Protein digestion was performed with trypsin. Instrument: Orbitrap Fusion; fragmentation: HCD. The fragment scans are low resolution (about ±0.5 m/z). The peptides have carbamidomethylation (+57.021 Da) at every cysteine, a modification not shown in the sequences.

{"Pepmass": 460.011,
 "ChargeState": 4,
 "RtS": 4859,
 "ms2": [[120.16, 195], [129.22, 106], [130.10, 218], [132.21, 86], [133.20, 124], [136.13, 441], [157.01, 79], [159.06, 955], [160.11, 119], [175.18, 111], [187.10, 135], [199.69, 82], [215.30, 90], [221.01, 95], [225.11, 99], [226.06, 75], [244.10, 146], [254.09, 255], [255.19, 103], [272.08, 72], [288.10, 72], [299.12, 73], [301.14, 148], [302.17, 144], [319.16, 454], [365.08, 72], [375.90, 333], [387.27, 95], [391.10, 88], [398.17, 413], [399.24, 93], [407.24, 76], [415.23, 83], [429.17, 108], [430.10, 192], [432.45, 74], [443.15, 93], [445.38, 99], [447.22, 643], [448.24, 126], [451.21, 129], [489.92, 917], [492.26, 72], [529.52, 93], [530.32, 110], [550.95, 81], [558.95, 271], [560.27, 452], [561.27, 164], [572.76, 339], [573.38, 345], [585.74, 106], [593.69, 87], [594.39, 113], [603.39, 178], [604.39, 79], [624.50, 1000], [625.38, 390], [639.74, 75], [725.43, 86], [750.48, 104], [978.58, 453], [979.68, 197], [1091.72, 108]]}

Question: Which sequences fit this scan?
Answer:
1. RPHLVFLDIWLQGSR 99%

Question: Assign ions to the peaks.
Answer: immonium F (120.16), y1-H2O (157.01), immonium W (159.06), y1 (175.18), y2-H2O (244.10), b2 (254.09), y3-H2O (301.14), y3 (319.16), b6²⁺ (375.90), b3 (391.10), y4-H2O (429.17), y7²⁺ or y4-NH3 (430.10), b7²⁺ (432.45), y4 (447.22), y4 iso1 (448.24), b8²⁺ (489.92), y5 (560.27), y5 iso1 (561.27), b5 (603.39), b5 iso1 (604.39), b10²⁺ (639.74), b6 (750.48), b8 (978.58), b8 iso1 (979.68), b9 (1091.72)

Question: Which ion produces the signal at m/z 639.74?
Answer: Peak at m/z 639.74, assigned b10²⁺: the first 10 residues (RPHLVFLDIW), charge 2+.

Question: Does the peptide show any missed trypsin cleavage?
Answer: None present.

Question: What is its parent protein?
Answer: Two component, sigma54 specific, transcriptional regulator, Fis family (Mchl_3050, B7KRF2), residues 46 to 60.